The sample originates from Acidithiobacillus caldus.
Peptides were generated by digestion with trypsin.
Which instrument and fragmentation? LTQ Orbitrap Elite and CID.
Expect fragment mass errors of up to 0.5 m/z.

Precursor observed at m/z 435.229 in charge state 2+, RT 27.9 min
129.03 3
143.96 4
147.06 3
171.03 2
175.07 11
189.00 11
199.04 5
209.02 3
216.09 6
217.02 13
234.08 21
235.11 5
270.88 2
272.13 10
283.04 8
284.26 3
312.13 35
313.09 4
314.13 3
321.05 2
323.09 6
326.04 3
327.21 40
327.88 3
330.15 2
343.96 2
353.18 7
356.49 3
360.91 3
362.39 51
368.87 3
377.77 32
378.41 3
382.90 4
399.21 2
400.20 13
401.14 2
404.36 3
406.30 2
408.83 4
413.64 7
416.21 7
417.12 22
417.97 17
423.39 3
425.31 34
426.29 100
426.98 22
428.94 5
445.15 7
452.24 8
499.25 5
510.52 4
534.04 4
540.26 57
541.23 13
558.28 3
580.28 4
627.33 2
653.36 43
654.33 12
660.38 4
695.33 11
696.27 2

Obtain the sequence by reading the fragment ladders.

The precursor's neutral mass is 868.443 Da, given m/z 435.229 and charge 2+.

y ladder, starting at 19.018 for water plus a proton, read from the C-terminus:
y1 175.07: +156.05 = R
y2 312.13: +137.06 = H
y3 425.31: +113.18 = L/I
y4 540.26: +114.95 = D
y5 653.36: +113.10 = L/I
Between the last y ion and the whole peptide (MH+): 216.09 = possibly C + L/I, or D + T, or E + S

Reading from the N-terminal end, the b series starts at a proton (1.007):
b2 217.02: +216.01 = possibly C + L/I, or D + T, or E + S
b3 330.15: +113.13 = L/I
b4 445.15: +115.00 = D
b5 558.28: +113.13 = L/I
b6 695.33: +137.05 = H
Going from the last b ion to the whole peptide (MH+ minus water): 156.11 = R

These steps get as far as (216.01 Da)LDLHR, leaving the gaps open. Each L may be isoleucine.

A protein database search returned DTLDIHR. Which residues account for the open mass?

DT weighs 216.075, for the gap of 216.01.
The whole peptide comes to 868.440 Da, against 868.443 measured.

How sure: secure
Explained peaks: [(175.07, "y1"), (189.00, "a2"), (199.04, "b2-H2O"), (217.02, "b2"), (312.13, "y2"), (327.21, "y5++"), (330.15, "b3"), (377.77, "y6++"), (417.12, "a4"), (425.31, "y3"), (426.29, "parent-H2O++"), (445.15, "b4"), (540.26, "y4"), (541.23, "y4 isotope"), (558.28, "b5"), (653.36, "y5"), (654.33, "y5 isotope"), (695.33, "b6"), (696.27, "b6 isotope")]